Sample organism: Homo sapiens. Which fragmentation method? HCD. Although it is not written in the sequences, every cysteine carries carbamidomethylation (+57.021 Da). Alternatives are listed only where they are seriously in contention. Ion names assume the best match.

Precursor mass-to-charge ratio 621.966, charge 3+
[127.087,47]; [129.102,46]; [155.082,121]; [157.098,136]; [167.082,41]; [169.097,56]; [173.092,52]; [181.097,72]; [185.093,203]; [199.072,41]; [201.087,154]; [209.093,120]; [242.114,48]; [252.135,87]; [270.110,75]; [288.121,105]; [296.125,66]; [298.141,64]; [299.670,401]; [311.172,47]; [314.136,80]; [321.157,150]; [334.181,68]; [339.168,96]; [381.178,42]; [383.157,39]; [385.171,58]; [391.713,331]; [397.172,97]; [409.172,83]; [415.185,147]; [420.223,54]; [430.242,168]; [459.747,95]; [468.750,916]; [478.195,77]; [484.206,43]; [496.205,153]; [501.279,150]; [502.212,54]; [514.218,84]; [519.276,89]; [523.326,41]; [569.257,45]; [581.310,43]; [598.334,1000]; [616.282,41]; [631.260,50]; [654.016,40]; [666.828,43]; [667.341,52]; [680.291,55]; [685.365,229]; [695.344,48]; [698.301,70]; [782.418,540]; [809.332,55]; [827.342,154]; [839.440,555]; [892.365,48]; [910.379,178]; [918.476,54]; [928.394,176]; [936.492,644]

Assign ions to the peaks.
430.242 is y4 | 501.279 is y5 | 598.334 is y6 | 299.670 is y6²⁺ | 685.365 is y7 | 782.418 is y8 | 391.713 is y8²⁺ | 839.440 is y9 | 420.223 is y9²⁺ | 936.492 is y10 | 468.750 is y10²⁺ | 519.276 is y11²⁺ | 298.141 is b3 | 514.218 is b5 | 698.301 is b7 | 827.342 is b8 | 928.394 is b9 | 581.310 is y6-NH3 | 334.181 is y7-H2O²⁺ | 918.476 is y10-H2O | 459.747 is y10-H2O²⁺ | 666.828 is y14-H2O²⁺ | 209.093 is b2-H2O | 409.172 is b4-H2O | 496.205 is b5-H2O | 680.291 is b7-H2O | 809.332 is b8-H2O | 910.379 is b9-H2O | 127.087 is internal PG-CO | 155.082 is internal PG | 157.098 is internal SP-CO | 167.082 is internal SP-H2O | 169.097 is internal PA | 173.092 is internal AE-CO | 185.093 is internal SP | 201.087 is internal AE | 242.114 is internal GPS | 252.135 is internal PGP | 270.110 is internal AES-H2O | 288.121 is internal AES | 296.125 is internal ESP-H2O | 314.136 is internal ESP | 339.168 is internal PGPS | 385.171 is internal PAES | 415.185 is internal PSET | 569.257 is internal PAESPS

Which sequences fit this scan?
EPAESPSETPGPSPAGPTR
Posterior probability: 99%
Other contenders: none in contention

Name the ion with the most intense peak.
m/z 598.334 = y6; the last 6 residues (PAGPTR), charge 1+.

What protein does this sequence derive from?
Opioid growth factor receptor (OGFR, Q9NZT2), residues 573 to 591.

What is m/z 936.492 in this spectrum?
The peak at m/z 936.492 belongs to y10, i.e. the last 10 residues (PGPSPAGPTR), charge 1+.